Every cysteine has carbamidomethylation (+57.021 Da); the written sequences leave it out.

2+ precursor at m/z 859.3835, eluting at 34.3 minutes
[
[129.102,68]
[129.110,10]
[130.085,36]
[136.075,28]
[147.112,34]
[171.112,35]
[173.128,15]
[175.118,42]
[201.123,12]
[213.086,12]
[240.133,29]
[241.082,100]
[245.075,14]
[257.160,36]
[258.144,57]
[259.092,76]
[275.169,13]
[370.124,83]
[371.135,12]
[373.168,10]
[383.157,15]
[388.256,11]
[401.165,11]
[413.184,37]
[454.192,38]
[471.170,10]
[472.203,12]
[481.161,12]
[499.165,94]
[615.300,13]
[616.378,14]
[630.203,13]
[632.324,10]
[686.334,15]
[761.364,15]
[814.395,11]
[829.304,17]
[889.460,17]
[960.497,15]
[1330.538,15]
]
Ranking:
- [Gln->pyro-Glu]-QEEEMQAKEDELQK: confident, 99%
PTMs: cyclisation to pyroglutamate on the N-terminus
Monoisotopic mass: 1716.7512 Da
Matched intensity: 68%
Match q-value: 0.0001
Protein: Myosin-11 (MYH11, P35749)
Location: 850-863
Taxon: Homo sapiens
Fragment matches: y1-H2O 129.10, y1-NH3 130.09, y1 147.11, a2 213.09, b2 241.08, int(ED) 245.08, y2-H2O 257.16, y2-NH3 258.14, int(EE) 259.09, y2 275.17, b3 370.12, y3 388.26, a4 471.17, b4-H2O 481.16, b4 499.17, y5-NH3 615.30, b5 630.20, y5 632.32, y6 761.36, b7 829.30, y7 889.46, y8 960.50

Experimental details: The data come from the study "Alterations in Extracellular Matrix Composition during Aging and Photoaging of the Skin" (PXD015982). Sample origin: Homo sapiens. Sample conditions: material: skin, hip; extract: cellular fraction (NaCl/CHAPS). Enzymatic digestion was performed using trypsin. For these measurements the instrument was LTQ Orbitrap Velos.